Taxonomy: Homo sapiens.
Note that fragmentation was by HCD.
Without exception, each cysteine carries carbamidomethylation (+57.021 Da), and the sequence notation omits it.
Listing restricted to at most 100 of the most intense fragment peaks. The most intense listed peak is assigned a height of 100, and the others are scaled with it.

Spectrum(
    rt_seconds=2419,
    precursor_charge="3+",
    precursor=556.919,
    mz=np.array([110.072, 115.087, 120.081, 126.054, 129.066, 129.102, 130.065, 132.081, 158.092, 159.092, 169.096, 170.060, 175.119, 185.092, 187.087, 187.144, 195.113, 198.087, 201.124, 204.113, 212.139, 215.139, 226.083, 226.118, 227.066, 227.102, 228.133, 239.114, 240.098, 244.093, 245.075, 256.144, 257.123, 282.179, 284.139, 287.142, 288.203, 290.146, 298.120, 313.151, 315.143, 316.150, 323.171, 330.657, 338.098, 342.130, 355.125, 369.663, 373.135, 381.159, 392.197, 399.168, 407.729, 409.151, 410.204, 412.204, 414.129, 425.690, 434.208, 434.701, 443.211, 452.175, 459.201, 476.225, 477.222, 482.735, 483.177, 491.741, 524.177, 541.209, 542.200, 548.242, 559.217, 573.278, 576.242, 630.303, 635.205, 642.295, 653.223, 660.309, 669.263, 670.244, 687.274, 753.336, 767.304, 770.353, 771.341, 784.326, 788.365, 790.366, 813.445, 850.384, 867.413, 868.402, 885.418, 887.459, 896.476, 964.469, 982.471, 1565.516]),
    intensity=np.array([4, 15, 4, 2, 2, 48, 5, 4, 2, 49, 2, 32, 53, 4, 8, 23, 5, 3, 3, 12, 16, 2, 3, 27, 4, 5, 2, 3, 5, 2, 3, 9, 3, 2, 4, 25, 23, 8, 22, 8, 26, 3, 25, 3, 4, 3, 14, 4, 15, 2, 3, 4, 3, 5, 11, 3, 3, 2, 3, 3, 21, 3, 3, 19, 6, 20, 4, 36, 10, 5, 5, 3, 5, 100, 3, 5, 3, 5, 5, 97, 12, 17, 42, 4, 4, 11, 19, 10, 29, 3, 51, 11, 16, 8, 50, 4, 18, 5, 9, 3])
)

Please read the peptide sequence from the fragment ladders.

The 3+ precursor ion, m/z 556.919, has neutral mass 1667.735 Da.

The y series goes from the C-terminus, and its starting value is water plus a proton (19.018):
y1 175.119: +156.101 = R
y2 290.146: +115.027 = D
y3 476.225: +186.079 = W
y4 573.278: +97.053 = P
y5 660.309: +87.031 = S
y6 788.365: +128.056 = Q
y7 885.418: +97.053 = P
y8 982.471: +97.053 = P
Last y -> MH+ (whole peptide): 686.27 = a gap, not read here

We read the b series from the N-terminus, starting from a proton (1.007):
b2 315.143: +314.136 = a gap that may be Q + W (this step gives no order)
b? 687.274: +372.131 = a gap, not read here
b? 784.326: +97.052 = P

From these steps alone: <314.136><372.131>PPQSPWDR.

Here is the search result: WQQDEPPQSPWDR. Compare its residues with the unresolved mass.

314.136 Da is WQ, whose residues add up to 314.138.
372.131 Da is QDE, whose residues add up to 372.128.
Total: 1667.733 Da calculated, 1667.735 Da from the precursor.

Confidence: 99%
Peak identities: 158.09 (y1-NH3); 159.09 (immonium W); 175.12 (y1); 185.09 (internal SP); 195.11 (internal PP); 226.12 (internal PQ); 227.07 (internal DE-H2O); 227.10 (internal EP); 244.09 (internal QD); 245.08 (internal DE); 256.14 (internal PW-CO); 257.12 (internal QQ); 284.14 (internal PW); 287.14 (y4^2+); 290.15 (y2); 298.12 (b2-NH3); 313.15 (internal PQS); 315.14 (b2); 323.17 (internal PPQ); 330.66 (y5^2+); 342.13 (internal DEP); 355.13 (internal QDE-H2O); 373.14 (internal QDE); 399.17 (internal PWD); 410.20 (internal PPQS); 434.21 (y7-H2O^2+); 434.70 (y7-NH3^2+); 459.20 (y3-NH3); 476.23 (y3); 482.74 (y8-H2O^2+); 491.74 (y8^2+); 541.21 (b4-NH3); 573.28 (y4); 642.30 (y5-H2O); 660.31 (y5); 669.26 (b5-H2O); 670.24 (b5-NH3); 687.27 (b5); 767.30 (b6-NH3); 770.35 (y6-H2O); 771.34 (y6-NH3); 784.33 (b6); 788.37 (y6); 867.41 (y7-H2O); 868.40 (y7-NH3); 885.42 (y7); 964.47 (y8-H2O); 982.47 (y8)